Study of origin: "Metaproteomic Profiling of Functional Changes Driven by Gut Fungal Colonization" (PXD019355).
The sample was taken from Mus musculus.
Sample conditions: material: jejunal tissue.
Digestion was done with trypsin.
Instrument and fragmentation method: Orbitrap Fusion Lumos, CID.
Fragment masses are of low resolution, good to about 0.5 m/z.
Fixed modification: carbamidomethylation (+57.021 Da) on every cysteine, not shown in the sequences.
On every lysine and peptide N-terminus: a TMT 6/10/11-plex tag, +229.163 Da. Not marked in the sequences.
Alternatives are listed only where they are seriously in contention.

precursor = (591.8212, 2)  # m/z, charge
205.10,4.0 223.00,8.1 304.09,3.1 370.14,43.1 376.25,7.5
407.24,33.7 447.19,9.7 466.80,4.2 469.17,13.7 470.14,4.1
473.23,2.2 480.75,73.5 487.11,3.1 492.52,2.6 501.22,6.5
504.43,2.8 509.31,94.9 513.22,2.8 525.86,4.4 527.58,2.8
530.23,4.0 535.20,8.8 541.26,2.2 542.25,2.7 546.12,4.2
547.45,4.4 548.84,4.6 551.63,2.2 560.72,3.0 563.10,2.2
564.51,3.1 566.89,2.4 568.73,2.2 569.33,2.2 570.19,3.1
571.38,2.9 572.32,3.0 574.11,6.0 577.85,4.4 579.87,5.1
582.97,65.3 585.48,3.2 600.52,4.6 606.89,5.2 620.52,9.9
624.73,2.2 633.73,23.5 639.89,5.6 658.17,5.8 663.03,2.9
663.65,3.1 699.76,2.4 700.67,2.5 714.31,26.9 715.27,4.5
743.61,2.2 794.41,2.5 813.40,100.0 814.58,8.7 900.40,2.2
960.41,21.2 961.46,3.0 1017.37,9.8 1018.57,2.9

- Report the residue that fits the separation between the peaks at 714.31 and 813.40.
  They sit 99.09 apart, and that matches valine (V) (residue mass 99.07).

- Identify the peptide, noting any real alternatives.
  ENLQVFGF
ID confidence: 99%

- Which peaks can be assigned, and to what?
  y2+ at 223.00; y3+ at 370.14; y4+ at 469.17; b2+ at 473.23; b4+ at 714.31; b5+ at 813.40; b6+ at 960.41; b7+ at 1017.37; y2-H2O+ at 205.10; b3-NH3+ at 569.33; p-H2O++ at 582.97; y4+ 13C at 470.14; b4+ 13C at 715.27; b5+ 13C at 814.58; b6+ 13C at 961.46; b7+ 13C at 1018.57